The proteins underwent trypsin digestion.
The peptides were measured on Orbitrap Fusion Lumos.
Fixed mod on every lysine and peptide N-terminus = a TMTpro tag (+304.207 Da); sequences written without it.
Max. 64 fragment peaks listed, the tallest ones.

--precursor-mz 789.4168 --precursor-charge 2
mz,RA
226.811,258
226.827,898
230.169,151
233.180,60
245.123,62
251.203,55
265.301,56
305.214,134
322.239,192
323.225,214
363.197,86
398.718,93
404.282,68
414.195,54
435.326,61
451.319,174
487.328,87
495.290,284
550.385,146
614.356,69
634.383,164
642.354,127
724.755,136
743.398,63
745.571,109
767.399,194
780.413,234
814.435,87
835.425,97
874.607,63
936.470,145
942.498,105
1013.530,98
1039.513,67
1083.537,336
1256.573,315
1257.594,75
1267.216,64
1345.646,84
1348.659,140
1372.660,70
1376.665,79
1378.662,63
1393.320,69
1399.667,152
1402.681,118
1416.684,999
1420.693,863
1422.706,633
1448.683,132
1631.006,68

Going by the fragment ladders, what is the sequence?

The precursor's neutral mass is 1576.819 Da, given m/z 789.4168 and charge 2+.

y-ion series, C-terminus onward, starting at 19.018 (water plus a proton):
y 363.197: +344.179 = a gap of unknown composition
y 835.425: +472.228 = a gap of unknown composition
y 936.470: +101.045 = T
y 1083.537: +147.067 = F
Last y ion to whole peptide (MH+): 494.29 = W(+3.99) with the terminal +304.21

b ions, from the N-terminus, starting at a proton (1.007):
b1 495.290: +494.283 = W(+3.99) with the terminal +304.21
b2 642.354: +147.064 = F
b3 743.398: +101.044 = T
b4 814.435: +71.037 = A
b5 942.498: +128.063 = Q
b6 1013.530: +71.032 = A

The complement of y 363.197 lies 202.11 from b 1013.530: tentatively T + T

The steps fix W(kyn)FTAQA<gap 202.11><gap 344.179>, where a mass stands for residues that they leave open.

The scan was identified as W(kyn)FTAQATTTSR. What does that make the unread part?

202.11 = TT (calculated 202.095)
344.179 = TSR (calculated 344.181)
Calculated mass 1576.817 Da; observed 1576.819 Da.

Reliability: 90%
Fragment ions:
- 245.123: y2-NH3
- 305.214: cleaved tag
- 363.197: y3
- 495.290: b1
- 614.356: a2
- 642.354: b2
- 743.398: b3
- 780.413: p-H2O++
- 814.435: b4
- 835.425: y8
- 936.470: y9
- 942.498: b5
- 1013.530: b6
- 1083.537: y10